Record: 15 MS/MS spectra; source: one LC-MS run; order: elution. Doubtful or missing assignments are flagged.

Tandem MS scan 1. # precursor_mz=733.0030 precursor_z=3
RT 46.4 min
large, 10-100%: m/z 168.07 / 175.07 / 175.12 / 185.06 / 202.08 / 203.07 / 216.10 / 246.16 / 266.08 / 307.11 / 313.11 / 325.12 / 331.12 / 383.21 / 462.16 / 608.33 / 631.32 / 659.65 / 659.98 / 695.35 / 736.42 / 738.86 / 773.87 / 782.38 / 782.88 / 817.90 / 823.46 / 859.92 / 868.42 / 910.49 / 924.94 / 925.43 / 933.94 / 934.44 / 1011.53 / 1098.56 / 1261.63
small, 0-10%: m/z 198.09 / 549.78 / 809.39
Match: DSQMTASSQYSTSSKPQHAR
Reliability: secure
Ions assigned:
  868.42 y16 2+
  608.33 y5
  817.90 y15 2+
  782.88 y14 2+ M+1
  934.44 y17 2+ M+1
  782.38 y14 2+
  933.94 y17 2+
  331.12 b3
  313.11 b3-H2O
  1098.56 y10
  738.86 y13 2+
  1261.63 y11
  1011.53 y9
  925.43 y17-NH3 2+
  185.06 b2-H2O
  910.49 y8
  175.07 a2
  203.07 b2
  631.32 y11 2+
  216.10 int. SQ
  823.46 y7
  175.12 y1
  924.94 y17-H2O 2+
  246.16 y2
  462.16 b4
  736.42 y6
  383.21 y3
  695.35 y12 2+
  773.87 y14-NH3 2+
  809.39 y15-NH3 2+
  549.78 y10 2+
  198.09 int. SQ-H2O

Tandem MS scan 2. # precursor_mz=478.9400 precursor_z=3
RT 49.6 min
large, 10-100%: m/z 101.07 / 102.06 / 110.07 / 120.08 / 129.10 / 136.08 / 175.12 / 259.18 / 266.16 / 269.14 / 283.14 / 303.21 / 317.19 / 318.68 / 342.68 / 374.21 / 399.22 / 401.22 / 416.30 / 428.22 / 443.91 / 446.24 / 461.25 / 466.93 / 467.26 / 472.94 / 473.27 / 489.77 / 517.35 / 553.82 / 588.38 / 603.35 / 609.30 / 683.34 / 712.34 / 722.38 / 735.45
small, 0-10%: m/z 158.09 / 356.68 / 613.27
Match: QTVKNEFATLKR
Reliability: secure
Ions assigned:
  120.08 Imm-F
  473.27 parent-NH3 3+
  472.94 parent-H2O 3+
  517.35 y4
  588.38 y5
  175.12 y1
  683.34 b6-NH3
  416.30 y3
  553.82 y9 2+
  259.18 y4 2+
  303.21 y2
  101.07 a1
  735.45 y6
  102.06 Imm-E
  489.77 y8 2+
  603.35 y10 2+
  158.09 y1-NH3

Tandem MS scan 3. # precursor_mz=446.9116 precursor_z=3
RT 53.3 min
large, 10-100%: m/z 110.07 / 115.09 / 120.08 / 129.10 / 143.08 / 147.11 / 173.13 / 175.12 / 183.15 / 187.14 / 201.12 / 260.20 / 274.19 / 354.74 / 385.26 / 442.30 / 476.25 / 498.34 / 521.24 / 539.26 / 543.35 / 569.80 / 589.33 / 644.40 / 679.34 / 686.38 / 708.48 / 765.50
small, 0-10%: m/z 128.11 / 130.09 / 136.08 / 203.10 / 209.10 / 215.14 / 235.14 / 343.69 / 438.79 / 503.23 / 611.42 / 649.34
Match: AHTQTLPLSDVR selected as M+1
Reliability: probable
Ions assigned:
  274.19 y2
  686.38 y6
  521.24 b5-H2O
  175.12 y1
  110.07 Imm-H
  539.26 b5
  589.33 y5
  476.25 y4
  209.10 b2
  343.69 y6 2+

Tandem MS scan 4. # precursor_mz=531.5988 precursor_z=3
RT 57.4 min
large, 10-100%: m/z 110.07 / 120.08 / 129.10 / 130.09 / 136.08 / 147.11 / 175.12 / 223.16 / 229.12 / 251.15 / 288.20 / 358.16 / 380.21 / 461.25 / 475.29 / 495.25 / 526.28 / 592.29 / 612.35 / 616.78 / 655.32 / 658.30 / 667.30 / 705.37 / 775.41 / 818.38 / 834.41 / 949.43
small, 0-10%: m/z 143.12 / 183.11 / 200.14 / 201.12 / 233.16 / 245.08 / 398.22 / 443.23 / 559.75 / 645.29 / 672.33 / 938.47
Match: HLFQEYYHNTIK
Reliability: secure
Ions assigned:
  110.07 Imm-H
  136.08 Imm-Y
  129.10 y1-H2O
  251.15 b2
  223.16 a2
  130.09 y1-NH3
  120.08 Imm-F
  147.11 y1
  655.32 b5
  612.35 y5
  775.41 y6
  667.30 b10 2+
  658.30 b10-H2O 2+
  616.78 b9 2+
  526.28 b4
  818.38 b6
  475.29 y4
  380.21 b3-H2O
  938.47 y7
  398.22 b3
  559.75 b8 2+

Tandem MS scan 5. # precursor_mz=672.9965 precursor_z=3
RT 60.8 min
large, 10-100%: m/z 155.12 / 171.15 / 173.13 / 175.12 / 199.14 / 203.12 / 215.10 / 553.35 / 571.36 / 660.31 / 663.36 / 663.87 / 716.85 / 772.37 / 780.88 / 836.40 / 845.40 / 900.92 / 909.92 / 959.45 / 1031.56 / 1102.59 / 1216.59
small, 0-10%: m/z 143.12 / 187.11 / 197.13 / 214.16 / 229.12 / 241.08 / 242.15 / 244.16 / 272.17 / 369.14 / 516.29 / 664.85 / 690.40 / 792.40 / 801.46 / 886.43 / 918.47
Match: VVEEQLGC[+57.0215]QALSEENRR
Reliability: probable
Ions assigned:
  909.92 y15 2+
  660.31 y11 2+
  171.15 a2
  716.85 y12 2+
  845.40 y14 2+
  199.14 b2
  780.88 y13 2+
  900.92 y15-H2O 2+
  772.37 y6-H2O
  175.12 y1
  959.45 y16 2+
  836.40 y14-H2O 2+
  214.16 int. QL-CO
  242.15 int. QL
  886.43 y7-NH3
  229.12 int. VE

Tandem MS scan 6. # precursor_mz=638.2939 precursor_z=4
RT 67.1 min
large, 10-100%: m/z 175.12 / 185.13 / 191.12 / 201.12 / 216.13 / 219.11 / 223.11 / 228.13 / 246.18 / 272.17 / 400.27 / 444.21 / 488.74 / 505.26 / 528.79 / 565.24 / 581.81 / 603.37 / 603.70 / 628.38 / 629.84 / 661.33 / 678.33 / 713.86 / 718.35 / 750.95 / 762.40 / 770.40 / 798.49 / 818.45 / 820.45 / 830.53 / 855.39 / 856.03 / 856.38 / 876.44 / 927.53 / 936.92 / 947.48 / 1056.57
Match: C[+57.0215]KEFIYGGC[+57.0215]NGNLNRFDTQEK
Reliability: probable
Ions assigned:
  855.39 y15 2+
  678.33 b5
  718.35 y12 2+
  565.24 b4
  505.26 y4
  661.33 y11 2+
  936.92 y16 2+

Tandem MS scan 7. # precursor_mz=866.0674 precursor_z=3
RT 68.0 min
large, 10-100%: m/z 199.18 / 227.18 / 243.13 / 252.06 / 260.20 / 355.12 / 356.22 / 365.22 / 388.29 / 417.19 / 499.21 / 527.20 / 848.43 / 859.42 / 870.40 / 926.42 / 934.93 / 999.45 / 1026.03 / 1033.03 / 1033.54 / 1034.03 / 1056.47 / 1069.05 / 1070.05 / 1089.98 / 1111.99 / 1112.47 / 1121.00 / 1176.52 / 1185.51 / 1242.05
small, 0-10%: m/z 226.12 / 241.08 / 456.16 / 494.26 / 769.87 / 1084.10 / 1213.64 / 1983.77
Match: LLEENEESNFEREEESEDKIK
Reliability: secure
Ions assigned:
  199.18 a2
  1185.51 y19 2+
  227.18 b2
  1121.00 y18 2+
  1056.47 y17 2+
  934.93 y15 2+
  870.40 y14 2+
  1112.47 y18-NH3 2+
  1176.52 y19-H2O 2+
  999.45 y16 2+
  1242.05 y20 2+
  388.29 y3
  260.20 y2
  1111.99 y18-H2O 2+
  848.43 y7
  926.42 b8-H2O
  243.13 int. LE
  356.22 b3
  769.87 y12 2+

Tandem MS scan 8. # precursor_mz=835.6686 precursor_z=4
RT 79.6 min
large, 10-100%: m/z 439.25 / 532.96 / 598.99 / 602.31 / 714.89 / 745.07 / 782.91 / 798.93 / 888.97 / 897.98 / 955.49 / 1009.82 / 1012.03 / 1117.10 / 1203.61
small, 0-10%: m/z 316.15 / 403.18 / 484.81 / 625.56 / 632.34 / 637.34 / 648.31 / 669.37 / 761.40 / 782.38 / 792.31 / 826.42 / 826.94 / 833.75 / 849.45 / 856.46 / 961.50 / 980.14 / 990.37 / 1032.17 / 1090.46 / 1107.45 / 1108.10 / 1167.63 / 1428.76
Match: SDISSGNMDTVPIIDPTPAPKPSYPSRPAGSGK
Reliability: probable
Ions assigned:
  897.98 y18 2+
  1117.10 y22 2+
  745.07 y22 3+
  798.93 y16 2+
  439.25 int. PIID
  955.49 y19 2+
  1012.03 y20 2+
  1203.61 y12
  532.96 y16 3+
  598.99 y18 3+
  888.97 y18-H2O 2+
  602.31 y12 2+
  714.89 y14 2+
  792.31 b8
  316.15 b3
  1428.76 y14
  990.37 b10-H2O
  403.18 b4
  1108.10 y22-H2O 2+
  849.45 y17 2+
  856.46 y9

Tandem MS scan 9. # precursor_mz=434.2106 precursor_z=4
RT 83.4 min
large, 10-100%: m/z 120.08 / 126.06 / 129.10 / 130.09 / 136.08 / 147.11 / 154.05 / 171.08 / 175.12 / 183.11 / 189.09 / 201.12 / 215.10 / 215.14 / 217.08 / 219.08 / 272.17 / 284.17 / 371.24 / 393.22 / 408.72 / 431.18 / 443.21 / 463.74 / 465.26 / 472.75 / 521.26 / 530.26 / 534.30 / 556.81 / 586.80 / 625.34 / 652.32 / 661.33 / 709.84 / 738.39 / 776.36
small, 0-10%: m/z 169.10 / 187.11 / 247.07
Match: SEVDMLDIRDEFHK
Reliability: secure
Ions assigned:
  120.08 Imm-F
  217.08 b2
  189.09 a2
  472.75 y7 2+
  530.26 b9 2+
  129.10 y1-H2O
  709.84 y11 2+
  147.11 y1
  431.18 b4
  130.09 y1-NH3
  463.74 y7-H2O 2+
  586.80 y9 2+
  219.08 int. DM-CO
  652.32 y10 2+
  521.26 b9-H2O 2+
  215.10 int. VD
  284.17 y2
  187.11 int. VD-CO
  247.07 int. DM

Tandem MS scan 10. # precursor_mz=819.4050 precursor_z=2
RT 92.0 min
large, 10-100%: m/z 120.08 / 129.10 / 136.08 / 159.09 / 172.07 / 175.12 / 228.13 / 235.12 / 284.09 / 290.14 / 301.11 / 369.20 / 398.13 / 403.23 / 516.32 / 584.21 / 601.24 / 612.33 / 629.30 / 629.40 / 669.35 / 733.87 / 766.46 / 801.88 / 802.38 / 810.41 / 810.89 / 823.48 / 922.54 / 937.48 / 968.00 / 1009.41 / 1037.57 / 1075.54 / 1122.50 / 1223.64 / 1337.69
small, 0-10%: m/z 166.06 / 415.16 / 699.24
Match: GNENWDVGHIILDR
Reliability: secure
Ions assigned:
  823.48 y7
  1037.57 y9
  175.12 y1
  922.54 y8
  810.89 parent-NH3 2+
  516.32 y4
  403.23 y3
  172.07 b2
  629.40 y5
  1223.64 y10
  766.46 y6
  669.35 y11 2+
  290.14 y2
  733.87 y12 2+
  301.11 b3
  1009.41 b9
  159.09 Imm-W
  1337.69 y11
  601.24 b5
  284.09 b3-NH3
  584.21 b5-NH3
  1122.50 b10
  612.33 y10 2+
  398.13 b4-NH3
  810.41 parent-H2O 2+
  415.16 b4
  699.24 b6-NH3

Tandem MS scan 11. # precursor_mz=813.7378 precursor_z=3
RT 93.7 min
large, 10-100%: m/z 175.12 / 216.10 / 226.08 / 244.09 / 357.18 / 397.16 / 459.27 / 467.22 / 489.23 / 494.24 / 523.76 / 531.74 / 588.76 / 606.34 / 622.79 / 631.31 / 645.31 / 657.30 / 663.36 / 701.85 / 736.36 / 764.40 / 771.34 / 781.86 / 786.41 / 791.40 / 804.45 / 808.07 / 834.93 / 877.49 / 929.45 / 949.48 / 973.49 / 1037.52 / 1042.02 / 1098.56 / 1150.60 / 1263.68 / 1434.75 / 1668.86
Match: NEIHYNPHGNILC[+57.0215]LTGFGNLR
Reliability: secure
Ions assigned:
  1037.52 y9
  588.76 b10 2+
  764.40 y7
  244.09 b2
  645.31 b11 2+
  1150.60 y10
  663.36 y6
  877.49 y8
  1042.02 y18 2+
  973.49 y17 2+
  216.10 a2
  357.18 b3
  1434.75 y13
  494.24 b4
  771.34 b6
  701.85 b12 2+
  786.41 y14 2+
  226.08 b2-H2O
  781.86 b13 2+
  834.93 y15 2+
  459.27 y4
  531.74 b9 2+
  1098.56 y19 2+
  657.30 b5
  1263.68 y11
  606.34 y5
  808.07 parent-NH3 3+
  175.12 y1
  1668.86 y15

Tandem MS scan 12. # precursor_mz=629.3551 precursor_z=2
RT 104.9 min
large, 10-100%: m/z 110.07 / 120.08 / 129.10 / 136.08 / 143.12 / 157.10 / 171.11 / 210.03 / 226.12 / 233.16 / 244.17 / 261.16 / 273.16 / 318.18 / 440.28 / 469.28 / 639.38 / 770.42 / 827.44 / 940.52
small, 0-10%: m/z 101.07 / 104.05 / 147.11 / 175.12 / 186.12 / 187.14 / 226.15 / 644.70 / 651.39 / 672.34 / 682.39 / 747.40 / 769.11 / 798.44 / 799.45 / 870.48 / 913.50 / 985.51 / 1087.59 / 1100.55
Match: GIFLGMGLPQPK
Reliability: secure
Ions assigned:
  120.08 Imm-F
  827.44 y8
  318.18 b3
  129.10 y1-H2O
  469.28 y4
  244.17 y2
  143.12 a2
  233.16 int. IF-CO
  639.38 y6
  171.11 b2
  226.12 int. PQ
  940.52 y9
  261.16 int. IF
  770.42 y7
  101.07 Imm-Q
  147.11 y1
  226.15 y2-H2O
  104.05 Imm-M
  1087.59 y10

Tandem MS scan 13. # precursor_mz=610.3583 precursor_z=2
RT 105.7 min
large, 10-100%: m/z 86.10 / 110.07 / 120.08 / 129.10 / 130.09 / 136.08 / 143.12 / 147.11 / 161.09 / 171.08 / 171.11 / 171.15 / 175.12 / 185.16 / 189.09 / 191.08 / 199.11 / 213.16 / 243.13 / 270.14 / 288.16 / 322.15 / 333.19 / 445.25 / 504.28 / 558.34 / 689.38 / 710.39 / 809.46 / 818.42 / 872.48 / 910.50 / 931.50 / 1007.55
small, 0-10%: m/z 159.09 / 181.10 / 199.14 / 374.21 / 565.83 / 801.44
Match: VIPTVYTLWK
Reliability: secure
Ions assigned:
  86.10 Imm-L/I
  185.16 a2
  504.28 y8 2+
  136.08 Imm-Y
  213.16 b2
  129.10 y1-H2O
  1007.55 y8
  910.50 y7
  809.46 y6
  147.11 y1
  710.39 y5
  333.19 y2
  130.09 y1-NH3
  159.09 Imm-W

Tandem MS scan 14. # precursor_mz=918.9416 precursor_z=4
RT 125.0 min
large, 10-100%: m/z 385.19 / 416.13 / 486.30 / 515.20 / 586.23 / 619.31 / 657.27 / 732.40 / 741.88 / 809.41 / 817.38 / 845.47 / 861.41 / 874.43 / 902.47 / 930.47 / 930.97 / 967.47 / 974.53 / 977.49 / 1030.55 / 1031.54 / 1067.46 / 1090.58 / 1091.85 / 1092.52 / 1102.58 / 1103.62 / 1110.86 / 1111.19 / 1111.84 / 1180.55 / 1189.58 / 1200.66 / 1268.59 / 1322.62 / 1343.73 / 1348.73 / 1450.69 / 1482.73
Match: ITQGPFEPDMIQSEHC[+57.0215]IEDETIKEILAQSASR
Reliability: uncertain
Ions assigned:
  967.47 y25 3+
  1450.69 y25 2+
  619.31 y6
  1091.85 y28 3+
  974.53 y9
  732.40 y7
  845.47 y8
  1110.86 y29 3+

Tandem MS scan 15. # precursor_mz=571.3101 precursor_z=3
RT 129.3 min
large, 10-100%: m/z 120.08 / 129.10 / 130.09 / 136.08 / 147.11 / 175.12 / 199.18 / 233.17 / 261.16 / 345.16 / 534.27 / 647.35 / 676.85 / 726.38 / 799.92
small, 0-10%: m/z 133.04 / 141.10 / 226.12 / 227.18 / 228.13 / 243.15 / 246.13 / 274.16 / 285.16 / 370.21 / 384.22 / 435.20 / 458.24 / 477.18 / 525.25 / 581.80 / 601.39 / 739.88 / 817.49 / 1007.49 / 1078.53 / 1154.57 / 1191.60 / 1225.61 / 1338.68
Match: IFVNLRDFFDAINK
Reliability: probable
Ions assigned:
  120.08 Imm-F
  129.10 y1-H2O
  261.16 b2
  233.17 a2
  726.38 b12 2+
  799.92 y13 2+
  147.11 y1
  676.85 y11 2+
  130.09 y1-NH3
  1338.68 b11
  228.13 int. NL
  243.15 b2-H2O

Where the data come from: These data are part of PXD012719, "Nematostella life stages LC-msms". Organism: Nematostella vectensis. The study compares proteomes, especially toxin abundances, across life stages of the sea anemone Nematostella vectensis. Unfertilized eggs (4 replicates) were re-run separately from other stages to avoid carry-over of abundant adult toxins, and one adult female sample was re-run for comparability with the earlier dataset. Peptides were produced with trypsin as the protease. Mass spectrometer Q Exactive, fragmentation HCD.